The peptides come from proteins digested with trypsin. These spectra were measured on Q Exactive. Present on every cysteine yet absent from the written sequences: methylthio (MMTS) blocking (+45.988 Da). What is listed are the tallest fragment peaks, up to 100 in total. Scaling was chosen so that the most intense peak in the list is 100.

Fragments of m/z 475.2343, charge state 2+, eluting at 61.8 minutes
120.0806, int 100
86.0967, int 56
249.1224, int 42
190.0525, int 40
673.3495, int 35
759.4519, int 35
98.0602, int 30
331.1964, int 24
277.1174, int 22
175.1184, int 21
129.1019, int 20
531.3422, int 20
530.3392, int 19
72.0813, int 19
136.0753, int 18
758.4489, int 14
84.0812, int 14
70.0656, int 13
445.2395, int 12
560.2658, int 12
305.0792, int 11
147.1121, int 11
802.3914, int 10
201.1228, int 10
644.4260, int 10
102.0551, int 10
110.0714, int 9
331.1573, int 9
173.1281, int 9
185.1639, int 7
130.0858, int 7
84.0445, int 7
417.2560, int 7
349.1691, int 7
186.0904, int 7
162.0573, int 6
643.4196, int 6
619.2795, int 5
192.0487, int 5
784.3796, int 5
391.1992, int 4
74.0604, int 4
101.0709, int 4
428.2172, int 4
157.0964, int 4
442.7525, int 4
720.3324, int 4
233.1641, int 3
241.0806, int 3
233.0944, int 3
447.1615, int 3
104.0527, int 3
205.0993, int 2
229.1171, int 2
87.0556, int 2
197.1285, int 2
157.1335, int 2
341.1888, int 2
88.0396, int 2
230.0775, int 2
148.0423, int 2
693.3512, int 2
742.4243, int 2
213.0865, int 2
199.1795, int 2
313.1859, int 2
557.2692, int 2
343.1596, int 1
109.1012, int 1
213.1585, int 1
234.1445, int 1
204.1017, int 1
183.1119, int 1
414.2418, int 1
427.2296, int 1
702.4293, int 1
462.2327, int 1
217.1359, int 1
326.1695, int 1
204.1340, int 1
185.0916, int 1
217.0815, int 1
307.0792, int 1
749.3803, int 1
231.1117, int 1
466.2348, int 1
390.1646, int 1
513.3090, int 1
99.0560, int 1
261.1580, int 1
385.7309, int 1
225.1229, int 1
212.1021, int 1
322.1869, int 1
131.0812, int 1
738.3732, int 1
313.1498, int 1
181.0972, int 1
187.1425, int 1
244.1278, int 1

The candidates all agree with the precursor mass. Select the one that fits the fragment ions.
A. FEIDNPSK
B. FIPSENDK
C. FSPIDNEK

Option: A; peptide: FEIDNPSK. Matching b and y ions: 8 for A, 4 for B and 4 for C.

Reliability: 99%
Labelled peaks: 70.07 (P immonium); 84.04 (E-H2O immonium); 84.08 (K-NH3 immonium); 86.10 (L/I immonium); 87.06 (N immonium); 88.04 (D immonium); 102.06 (E immonium); 120.08 (F immonium); 129.10 (y1-H2O); 130.09 (y1-NH3); 147.11 (y1); 157.10 (int(PS-CO)); 185.09 (int(PS)); 201.12 (int(ID-CO)); 212.10 (int(NP)); 229.12 (int(ID)); 230.08 (int(DN)); 234.14 (y2); 249.12 (a2); 277.12 (b2); 313.19 (y3-H2O); 331.20 (y3); 343.16 (int(IDN)); 427.23 (y4-H2O); 428.22 (y4-NH3); 445.24 (y4); 560.27 (y5); 673.35 (y6); 784.38 (y7-H2O); 802.39 (y7)